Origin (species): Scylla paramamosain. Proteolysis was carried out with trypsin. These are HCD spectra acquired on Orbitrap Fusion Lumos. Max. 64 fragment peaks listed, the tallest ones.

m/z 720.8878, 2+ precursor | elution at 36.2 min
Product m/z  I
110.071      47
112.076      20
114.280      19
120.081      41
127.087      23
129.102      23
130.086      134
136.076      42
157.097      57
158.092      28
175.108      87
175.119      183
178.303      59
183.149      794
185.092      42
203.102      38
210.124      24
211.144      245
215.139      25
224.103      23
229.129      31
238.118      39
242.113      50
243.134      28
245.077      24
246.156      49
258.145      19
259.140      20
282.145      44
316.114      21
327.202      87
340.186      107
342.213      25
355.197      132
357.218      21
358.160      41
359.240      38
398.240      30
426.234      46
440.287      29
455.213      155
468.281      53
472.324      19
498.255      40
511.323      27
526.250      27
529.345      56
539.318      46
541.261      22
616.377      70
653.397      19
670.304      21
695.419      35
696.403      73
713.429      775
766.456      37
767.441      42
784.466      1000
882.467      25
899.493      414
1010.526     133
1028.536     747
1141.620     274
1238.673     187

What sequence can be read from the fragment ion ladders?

For precursor m/z 720.8878 and charge 2+: neutral mass 1439.761 Da.

y ladder, starting at 19.018 for water plus a proton, read from the C-terminus:
y1 175.119: +156.101 = R
y2 246.156: +71.037 = A
y3 359.240: +113.084 = L/I
y4 472.324: +113.084 = L/I
y5 529.345: +57.021 = G
y6 616.377: +87.032 = S
y7 713.429: +97.052 = P
y8 784.466: +71.037 = A
y9 899.493: +115.027 = D
y10 1028.536: +129.043 = E
y11 1141.620: +113.084 = L/I
y12 1238.673: +97.053 = P
The last y ion falls 202.10 short of MH+, which corresponds to possibly A + M, or C + V, or T + T (order not shown)

Putting the steps together: <gap 202.10>PLEDAPSGLLAR. This is not a full sequence. L stands for leucine or isoleucine, which have the same mass.

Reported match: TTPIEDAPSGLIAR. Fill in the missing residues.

202.10 Da is TT, whose residues add up to 202.095.
Peptide mass: 1439.762 Da (calculated).

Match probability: 99%
Peak assignments:
158.092 → y1-NH3
175.108 → a2
175.119 → y1
183.149 → int(PI-CO)
185.092 → b2-H2O
203.102 → b2
211.144 → int(PI)
215.139 → int(IE-CO)
224.103 → int(PSG-H2O)
229.129 → y2-NH3
242.113 → int(PSG)
243.134 → int(IE)
245.077 → int(ED)
246.156 → y2
258.145 → int(SGL)
282.145 → b3-H2O
316.114 → int(EDA)
340.186 → int(PIE)
342.213 → y3-NH3
355.197 → int(PSGL)
357.218 → y7(2+)
358.160 → int(IED)
359.240 → y3
455.213 → int(PIED)
468.281 → int(PSGLI)
472.324 → y4
526.250 → int(PIEDA)
529.345 → y5
539.318 → int(PSGLIA)
616.377 → y6
695.419 → y7-H2O
696.403 → y7-NH3
713.429 → y7
766.456 → y8-H2O
767.441 → y8-NH3
784.466 → y8
882.467 → y9-NH3
899.493 → y9
1010.526 → y10-H2O
1028.536 → y10
1141.620 → y11
1238.673 → y12